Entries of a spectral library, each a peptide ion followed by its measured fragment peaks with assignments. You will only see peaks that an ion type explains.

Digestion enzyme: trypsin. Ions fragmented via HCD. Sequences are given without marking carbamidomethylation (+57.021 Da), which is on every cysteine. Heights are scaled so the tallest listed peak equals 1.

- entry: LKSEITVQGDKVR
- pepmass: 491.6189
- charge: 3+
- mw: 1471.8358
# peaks
• 175.119, 0.323 <y_1>
• 242.186, 0.229 <b_2>
• 402.284, 0.189 <y_3>
• 431.212, 0.142 <internal SEIT>
• 451.754, 0.195 <y_8^2>
• 453.923, 0.179 <y_12^3>
• 508.298, 0.197 <y_9^2>
• 574.330, 0.615 <y_5>
• 616.335, 1.000 <y_11^2>
• 680.381, 0.186 <y_12^2>
• 685.363, 0.160 <y_6-NH3>
• 702.388, 0.699 <y_6>
• 801.456, 0.341 <y_7>
• 902.502, 0.514 <y_8>
• 1015.592, 0.144 <y_9>
Confidence: confident, 99%

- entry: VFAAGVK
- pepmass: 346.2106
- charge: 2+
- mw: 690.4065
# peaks
• 120.081, 1.000 <immonium F>
• 129.103, 0.156 <y_1-H2O>
• 130.086, 0.070 <y_1-NH3>
• 147.113, 0.185 <y_1>
• 200.103, 0.079 <internal AAG>
• 219.149, 0.423 <a_2>
• 246.182, 0.023 <y_2>
• 247.145, 0.088 <b_2>
• 299.172, 0.084 <internal AAGV>
• 303.203, 0.073 <y_3>
• 374.239, 0.120 <y_4>
• 445.277, 0.592 <y_5>
• 527.292, 0.146 <b_6-H2O>
• 592.345, 0.512 <y_6>
Confidence: confident, 99%

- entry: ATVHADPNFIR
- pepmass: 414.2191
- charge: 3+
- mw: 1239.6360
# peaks
• 120.081, 1.000 <immonium F>
• 145.097, 0.345 <a_2>
• 173.092, 0.208 <b_2>
• 175.119, 0.798 <y_1>
• 209.103, 0.186 <internal HA>
• 237.134, 0.240 <internal VH>
• 244.166, 0.222 <a_3>
• 288.203, 0.477 <y_2>
• 324.130, 0.332 <internal HAD>
• 423.200, 0.215 <internal VHAD>
• 435.272, 0.803 <y_3>
• 476.735, 0.422 <y_8-NH3^2>
• 485.243, 0.287 <y_8^2>
• 532.286, 0.282 <y_4-NH3>
• 549.313, 0.378 <y_4>
• 595.283, 0.660 <b_6>
• 629.339, 0.735 <y_5-NH3>
• 646.368, 0.557 <y_5>
Confidence: confident, 99%